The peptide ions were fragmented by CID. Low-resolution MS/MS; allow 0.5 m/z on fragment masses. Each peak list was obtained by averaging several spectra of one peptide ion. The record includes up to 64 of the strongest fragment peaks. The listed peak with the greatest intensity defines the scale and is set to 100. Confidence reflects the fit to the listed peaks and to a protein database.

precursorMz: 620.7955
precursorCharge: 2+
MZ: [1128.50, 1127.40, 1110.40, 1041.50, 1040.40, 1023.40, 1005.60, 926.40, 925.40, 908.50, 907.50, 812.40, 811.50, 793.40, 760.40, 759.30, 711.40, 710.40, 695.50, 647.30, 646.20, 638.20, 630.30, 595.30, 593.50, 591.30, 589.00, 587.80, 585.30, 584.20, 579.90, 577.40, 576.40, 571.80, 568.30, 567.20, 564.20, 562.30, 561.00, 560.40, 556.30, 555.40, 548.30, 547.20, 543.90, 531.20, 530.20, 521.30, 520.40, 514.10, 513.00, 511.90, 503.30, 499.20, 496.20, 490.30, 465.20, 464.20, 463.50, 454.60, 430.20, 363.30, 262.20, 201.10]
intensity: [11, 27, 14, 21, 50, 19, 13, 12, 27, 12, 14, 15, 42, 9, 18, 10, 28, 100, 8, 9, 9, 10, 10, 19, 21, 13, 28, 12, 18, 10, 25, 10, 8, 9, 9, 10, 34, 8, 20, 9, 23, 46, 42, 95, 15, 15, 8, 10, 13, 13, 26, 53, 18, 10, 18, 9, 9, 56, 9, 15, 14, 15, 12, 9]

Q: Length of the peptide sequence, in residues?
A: Peptide length = 11 residues.

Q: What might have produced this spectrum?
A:
1. ISDNTVM(ox)TTSR | almost certain, 99%

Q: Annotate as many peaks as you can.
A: {"y6": 710.40, "y4": 464.20, "y9-H2O++": 511.90, "y9": 1040.40, "y10-H2O++": 555.40, "y7": 811.50, "y10++": 564.20, "y6 M+1": 711.40, "y8": 925.40, "y10": 1127.40, "y9 M+1": 1041.50, "y9-NH3": 1023.40, "b5": 531.20, "y3": 363.30, "y7 M+1": 812.40, "y10-NH3": 1110.40, "b4": 430.20, "y2": 262.20, "y8 M+1": 926.40, "y10 M+1": 1128.50, "b6": 630.30, "b7-H2O": 759.30, "b2": 201.10, "y4 M+1": 465.20}

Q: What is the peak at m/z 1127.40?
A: The peak at m/z 1127.40 comes from y10, that is, the last 10 residues (SDNTVMTTSR), charge 1+.